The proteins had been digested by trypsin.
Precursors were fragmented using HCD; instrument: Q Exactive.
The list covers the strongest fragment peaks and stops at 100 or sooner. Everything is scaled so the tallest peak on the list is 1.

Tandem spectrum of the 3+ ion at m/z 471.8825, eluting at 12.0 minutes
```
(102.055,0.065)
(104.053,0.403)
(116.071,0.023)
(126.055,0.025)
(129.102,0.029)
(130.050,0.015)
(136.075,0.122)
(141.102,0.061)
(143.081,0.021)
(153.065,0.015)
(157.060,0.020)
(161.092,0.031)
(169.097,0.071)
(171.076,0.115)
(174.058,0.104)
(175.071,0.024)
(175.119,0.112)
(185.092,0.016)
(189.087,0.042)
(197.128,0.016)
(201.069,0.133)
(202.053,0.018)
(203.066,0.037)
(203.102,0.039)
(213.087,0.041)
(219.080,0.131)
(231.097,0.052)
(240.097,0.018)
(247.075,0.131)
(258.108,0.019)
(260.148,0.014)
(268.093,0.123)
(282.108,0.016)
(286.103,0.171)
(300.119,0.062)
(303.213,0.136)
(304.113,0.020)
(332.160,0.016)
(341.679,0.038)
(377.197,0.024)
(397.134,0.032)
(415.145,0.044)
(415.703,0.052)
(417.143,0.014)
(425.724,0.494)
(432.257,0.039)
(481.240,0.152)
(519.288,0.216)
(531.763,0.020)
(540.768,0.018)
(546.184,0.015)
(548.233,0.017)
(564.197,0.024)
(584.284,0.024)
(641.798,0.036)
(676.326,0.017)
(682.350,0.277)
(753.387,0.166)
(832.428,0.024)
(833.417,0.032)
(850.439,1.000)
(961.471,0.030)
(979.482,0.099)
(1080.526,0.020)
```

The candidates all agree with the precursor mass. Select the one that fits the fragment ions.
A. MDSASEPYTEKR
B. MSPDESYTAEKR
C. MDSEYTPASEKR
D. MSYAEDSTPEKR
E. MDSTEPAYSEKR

Choose E, MDSTEPAYSEKR. Looking at matched b and y ions, we get 8 for A, 5 for B, 10 for C, 8 for D and 18 for E.

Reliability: confident
Marked peaks: 102.055 (immonium E); 104.053 (immonium M); 136.075 (immonium Y); 141.102 (int. PA-CO); 161.092 (int. ST-CO); 169.097 (int. PA); 171.076 (int. ST-H2O); 175.071 (int. DS-CO); 175.119 (y1); 189.087 (int. ST); 203.066 (int. DS); 203.102 (int. TE-CO); 213.087 (int. TE-H2O); 219.080 (a2); 231.097 (int. TE); 247.075 (b2); 260.148 (y4²⁺); 286.103 (int. DST-H2O); 303.213 (y2); 304.113 (int. DST); 332.160 (int. PAY); 341.679 (y5²⁺); 377.197 (y6²⁺); 417.143 (b4-H2O); 425.724 (y7²⁺); 432.257 (y3); 481.240 (y8-H2O²⁺); 519.288 (y4); 531.763 (y9-H2O²⁺); 540.768 (y9²⁺); 546.184 (b5-H2O); 548.233 (int. PAYSE); 564.197 (b5); 584.284 (y10²⁺); 641.798 (y11²⁺); 676.326 (int. PAYSEK); 682.350 (y5); 753.387 (y6); 832.428 (y7-H2O); 833.417 (y7-NH3); 850.439 (y7); 961.471 (y8-H2O); 979.482 (y8); 1080.526 (y9)